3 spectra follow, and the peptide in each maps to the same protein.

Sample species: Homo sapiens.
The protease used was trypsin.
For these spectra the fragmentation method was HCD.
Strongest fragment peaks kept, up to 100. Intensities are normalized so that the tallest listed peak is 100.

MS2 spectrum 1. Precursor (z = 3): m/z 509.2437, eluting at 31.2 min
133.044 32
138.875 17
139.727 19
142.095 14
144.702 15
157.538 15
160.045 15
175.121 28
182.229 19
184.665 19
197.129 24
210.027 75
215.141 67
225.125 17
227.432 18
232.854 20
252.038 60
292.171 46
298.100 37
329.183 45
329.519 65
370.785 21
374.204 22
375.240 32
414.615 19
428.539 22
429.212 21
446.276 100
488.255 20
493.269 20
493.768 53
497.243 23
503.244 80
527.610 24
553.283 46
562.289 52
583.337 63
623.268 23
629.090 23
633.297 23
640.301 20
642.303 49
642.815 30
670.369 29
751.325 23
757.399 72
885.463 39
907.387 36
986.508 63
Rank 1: ELC(cam)HTQSSHASLR
Probability: 99%
Interpreted peaks: {"y1": 175.121, "y3": 375.240, "y4": 446.276, "y5": 583.337, "y5^2+": 292.171, "y6": 670.369, "y7": 757.399, "y8": 885.463, "y9": 986.508, "y10^2+": 562.289, "y11^2+": 642.303, "y11^3+": 428.539, "y10-H2O^2+": 553.283, "y11-H2O^2+": 633.297, "b2-H2O": 225.125, "b5-H2O": 623.268, "b6-H2O": 751.325, "a2": 215.141, "precursor-H2O^3+": 503.244, "int C(cam)H": 298.100, "imm(C(cam))": 133.044}

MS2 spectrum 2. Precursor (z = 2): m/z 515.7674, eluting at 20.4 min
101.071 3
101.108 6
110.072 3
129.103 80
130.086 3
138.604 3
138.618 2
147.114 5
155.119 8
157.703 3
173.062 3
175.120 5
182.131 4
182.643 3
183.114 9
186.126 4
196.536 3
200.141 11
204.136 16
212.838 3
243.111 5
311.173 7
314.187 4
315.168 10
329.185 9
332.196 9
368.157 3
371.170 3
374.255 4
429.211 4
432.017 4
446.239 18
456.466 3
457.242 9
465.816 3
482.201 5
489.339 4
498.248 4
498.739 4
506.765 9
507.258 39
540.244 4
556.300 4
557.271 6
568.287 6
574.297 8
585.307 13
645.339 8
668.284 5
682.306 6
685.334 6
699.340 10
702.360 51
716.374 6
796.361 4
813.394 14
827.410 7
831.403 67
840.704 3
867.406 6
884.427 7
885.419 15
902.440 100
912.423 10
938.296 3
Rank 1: KAEGAQNQGK
Probability: 99%
Interpreted peaks: {"y1": 147.114, "y2": 204.136, "y3": 332.196, "y4": 446.239, "y5": 574.297, "y6": 645.339, "y7": 702.360, "y8": 831.403, "y9": 902.440, "b2": 200.141, "b3": 329.185, "b5": 457.242, "b6": 585.307, "b7": 699.340, "b8": 827.410, "b9": 884.427, "y1-H2O": 129.103, "y1-NH3": 130.086, "y2-H2O": 186.126, "y3-H2O": 314.187, "y3-NH3": 315.168, "y4-NH3": 429.211, "y5-NH3": 557.271, "y7-NH3": 685.334, "y8-H2O": 813.394, "y9-NH3": 885.419, "b2-H2O": 182.131, "b2-NH3": 183.114, "b3-H2O": 311.173, "b9-NH3": 867.406, "a1": 101.108, "precursor-H2O^2+": 506.765, "precursor-NH3^2+": 507.258, "int QN": 243.111, "int QNQ": 371.170, "imm(Q)": 101.071}

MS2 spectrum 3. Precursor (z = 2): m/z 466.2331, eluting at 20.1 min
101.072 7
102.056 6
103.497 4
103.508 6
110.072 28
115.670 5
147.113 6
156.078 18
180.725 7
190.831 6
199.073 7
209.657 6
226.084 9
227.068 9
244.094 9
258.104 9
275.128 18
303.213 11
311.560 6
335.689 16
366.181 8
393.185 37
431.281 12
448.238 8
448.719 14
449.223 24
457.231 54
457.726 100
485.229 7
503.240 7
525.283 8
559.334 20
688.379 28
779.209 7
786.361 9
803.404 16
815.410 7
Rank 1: QDEQQRK
Probability: 99%
Interpreted peaks: {"y1": 147.113, "y2": 303.213, "y3": 431.281, "y4": 559.334, "y5": 688.379, "y6": 803.404, "b2": 244.094, "b6^2+": 393.185, "y5-H2O^2+": 335.689, "b2-H2O": 226.084, "b2-NH3": 227.068, "a1": 101.072, "precursor-H2O^2+": 457.231, "precursor-NH3^2+": 457.726, "imm(E)": 102.056}

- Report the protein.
  Ribosome-binding protein 1 (RRBP1, Q9P2E9).

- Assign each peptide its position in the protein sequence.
  KAEGAQNQGK (261-270), QDEQQRK (847-853), ELCHTQSSHASLR (890-902).

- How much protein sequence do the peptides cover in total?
  Coverage = 30/1410 residues = 2%.